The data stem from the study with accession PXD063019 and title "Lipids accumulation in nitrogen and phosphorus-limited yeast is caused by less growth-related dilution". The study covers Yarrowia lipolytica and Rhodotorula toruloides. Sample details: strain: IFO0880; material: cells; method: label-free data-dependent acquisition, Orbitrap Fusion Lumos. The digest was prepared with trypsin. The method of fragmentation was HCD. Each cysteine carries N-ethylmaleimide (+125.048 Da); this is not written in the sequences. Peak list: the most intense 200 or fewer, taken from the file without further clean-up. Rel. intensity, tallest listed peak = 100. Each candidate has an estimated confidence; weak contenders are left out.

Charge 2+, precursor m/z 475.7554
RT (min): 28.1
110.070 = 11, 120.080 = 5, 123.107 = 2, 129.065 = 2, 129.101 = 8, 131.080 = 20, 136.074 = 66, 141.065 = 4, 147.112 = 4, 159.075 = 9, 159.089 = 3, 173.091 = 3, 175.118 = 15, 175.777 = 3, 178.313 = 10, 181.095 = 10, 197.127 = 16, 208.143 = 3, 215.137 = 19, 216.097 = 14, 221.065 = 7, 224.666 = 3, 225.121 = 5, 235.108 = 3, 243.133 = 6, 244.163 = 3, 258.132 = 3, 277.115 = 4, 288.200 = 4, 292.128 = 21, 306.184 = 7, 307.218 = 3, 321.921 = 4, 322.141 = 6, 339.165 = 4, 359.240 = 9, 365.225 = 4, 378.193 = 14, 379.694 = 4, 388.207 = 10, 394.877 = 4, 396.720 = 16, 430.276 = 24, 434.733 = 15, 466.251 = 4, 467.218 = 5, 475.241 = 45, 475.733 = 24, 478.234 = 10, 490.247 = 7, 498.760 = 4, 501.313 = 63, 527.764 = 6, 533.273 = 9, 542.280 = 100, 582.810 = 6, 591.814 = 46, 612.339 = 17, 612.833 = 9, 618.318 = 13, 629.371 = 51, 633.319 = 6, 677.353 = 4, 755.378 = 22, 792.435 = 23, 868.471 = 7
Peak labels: y1 +R 175.118, y2 +L 288.200, y3 +A 359.240, y4 +A 430.276, y5 +A 501.313, y6 +Q 629.371, y7 +Y 792.435, y7^2 396.720, b2 +SA 159.075, b3 +Y 322.141, y6-NH3 612.339, y7-NH3^2 388.207, b2-H2O 141.065, a2 131.080, int AY 235.108, int YQ 292.128, immonium Y 136.074
Best hit: SAYQAAALR
Match confidence: 0.99
Calculated monoisotopic mass: 949.4981 Da
Explained intensity: 41%
Cleavages seen: 7 of 8
Stretches of unproven order: S1-A2